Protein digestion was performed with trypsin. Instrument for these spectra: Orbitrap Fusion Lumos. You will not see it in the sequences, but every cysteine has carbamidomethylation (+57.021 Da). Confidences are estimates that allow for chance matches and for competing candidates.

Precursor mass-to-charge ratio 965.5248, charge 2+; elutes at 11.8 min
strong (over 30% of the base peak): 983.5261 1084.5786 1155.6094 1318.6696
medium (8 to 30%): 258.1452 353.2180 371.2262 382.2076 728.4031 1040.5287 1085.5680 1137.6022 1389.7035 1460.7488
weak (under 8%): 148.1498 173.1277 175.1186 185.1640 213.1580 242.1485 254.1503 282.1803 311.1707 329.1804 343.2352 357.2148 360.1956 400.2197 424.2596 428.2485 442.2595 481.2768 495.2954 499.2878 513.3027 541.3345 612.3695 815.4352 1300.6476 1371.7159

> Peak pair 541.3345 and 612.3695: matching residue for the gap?
The two peaks differ by 71.0350; this matches alanine (A), residue mass 71.0371.

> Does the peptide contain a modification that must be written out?
Modifications to report: none.

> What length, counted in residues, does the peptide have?
20 residues.

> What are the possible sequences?
VLSAVAAYATPASPASLGQR - 99%

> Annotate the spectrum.
175.1186: y1, 360.1956: y3, 728.4031: y7, 815.4352: y8, 983.5261: y10, 1084.5786: y11, 1155.6094: y12, 1318.6696: y13, 1389.7035: y14, 1460.7488: y15, 213.1580: b2, 371.2262: b4, 541.3345: b6, 612.3695: b7, 1137.6022: y12-H2O, 1300.6476: y13-H2O, 282.1803: b3-H2O, 353.2180: b4-H2O, 185.1640: a2, 343.2352: a4, 242.1485: int(AVA), 258.1452: int(SAV), 329.1804: int(SAVA)

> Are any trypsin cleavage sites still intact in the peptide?
None.